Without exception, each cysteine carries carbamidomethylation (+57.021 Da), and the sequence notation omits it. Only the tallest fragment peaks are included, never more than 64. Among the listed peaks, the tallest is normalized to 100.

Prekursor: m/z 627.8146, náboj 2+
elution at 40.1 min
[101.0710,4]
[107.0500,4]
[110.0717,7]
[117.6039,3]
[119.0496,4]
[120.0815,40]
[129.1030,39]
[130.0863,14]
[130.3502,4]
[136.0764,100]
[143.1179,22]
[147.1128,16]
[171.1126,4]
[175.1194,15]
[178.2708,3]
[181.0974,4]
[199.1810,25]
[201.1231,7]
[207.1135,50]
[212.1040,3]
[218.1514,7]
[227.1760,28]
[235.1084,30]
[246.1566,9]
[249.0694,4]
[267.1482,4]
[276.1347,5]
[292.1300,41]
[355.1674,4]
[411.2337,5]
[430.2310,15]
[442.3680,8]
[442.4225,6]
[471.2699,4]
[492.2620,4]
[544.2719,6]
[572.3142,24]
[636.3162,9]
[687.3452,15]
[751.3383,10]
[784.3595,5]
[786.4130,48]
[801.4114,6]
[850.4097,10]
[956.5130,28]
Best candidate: AYGIVDTVM[+15.9949]NR (prob. 98%)
Modified residues: oxidation on M9; Chemical formula: C53H87N15O18S; Error: +5.8 ppm; Share of listed intensity explained: 56%; Cleavages seen: 6 of 10; Precursor neutral mass: 1253.615 Da
Identified fragments: y1 175.1194; y5 636.3162; y6 751.3383; y7 850.4097; b2 235.1084; b3 292.1300; y4-CH4SO 471.2699; y5-CH4SO 572.3142; y6-CH4SO 687.3452; y7-CH4SO 786.4130; y9-CH4SO 956.5130; b8-H2O 801.4114; a2 207.1135; immonium Y 136.0764

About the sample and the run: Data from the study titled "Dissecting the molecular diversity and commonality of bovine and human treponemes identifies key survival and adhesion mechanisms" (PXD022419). Sample conditions: material: cell pellet. Protein cleavage by trypsin. Data were collected on Q Exactive.